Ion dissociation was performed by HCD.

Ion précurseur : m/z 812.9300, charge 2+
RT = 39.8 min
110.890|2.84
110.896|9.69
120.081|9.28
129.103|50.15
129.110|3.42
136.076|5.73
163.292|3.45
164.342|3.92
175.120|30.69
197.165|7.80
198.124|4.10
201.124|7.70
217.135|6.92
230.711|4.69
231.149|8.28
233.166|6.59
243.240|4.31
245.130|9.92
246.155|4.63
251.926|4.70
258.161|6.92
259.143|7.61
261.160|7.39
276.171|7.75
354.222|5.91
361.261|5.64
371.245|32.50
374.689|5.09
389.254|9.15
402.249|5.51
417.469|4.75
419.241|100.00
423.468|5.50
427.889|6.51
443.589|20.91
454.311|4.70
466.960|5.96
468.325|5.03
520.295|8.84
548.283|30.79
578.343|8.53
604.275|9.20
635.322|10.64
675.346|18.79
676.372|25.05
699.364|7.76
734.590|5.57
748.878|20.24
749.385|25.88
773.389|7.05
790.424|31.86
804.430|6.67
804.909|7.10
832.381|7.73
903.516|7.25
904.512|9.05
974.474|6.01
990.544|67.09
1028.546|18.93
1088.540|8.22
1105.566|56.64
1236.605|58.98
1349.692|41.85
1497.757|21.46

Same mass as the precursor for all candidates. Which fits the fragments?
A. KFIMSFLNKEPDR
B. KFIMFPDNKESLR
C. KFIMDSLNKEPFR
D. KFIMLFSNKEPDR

Answer C: KFIMDSLNKEPFR. Ion types: b and y; matched: 9 for A, 9 for B, 16 for C and 9 for D.

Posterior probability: 99%
What each peak is: 120.081 (immonium F), 175.120 (y1+), 201.124 (internal SL), 233.166 (internal FI-CO), 245.130 (internal IM), 258.161 (b2-H2O+), 259.143 (b2-NH3+), 261.160 (internal FI), 276.171 (b2+), 361.261 (a3+), 371.245 (b3-H2O+), 389.254 (b3+), 419.241 (y3+), 520.295 (b4+), 548.283 (y4+), 635.322 (b5+), 675.346 (y11++), 676.372 (y5+), 748.878 (y12++), 749.385 (y12++ iso1), 773.389 (y6-NH3+), 790.424 (y6+), 903.516 (y7+), 990.544 (y8+), 1088.540 (y9-NH3+), 1105.566 (y9+), 1236.605 (y10+), 1349.692 (y11+)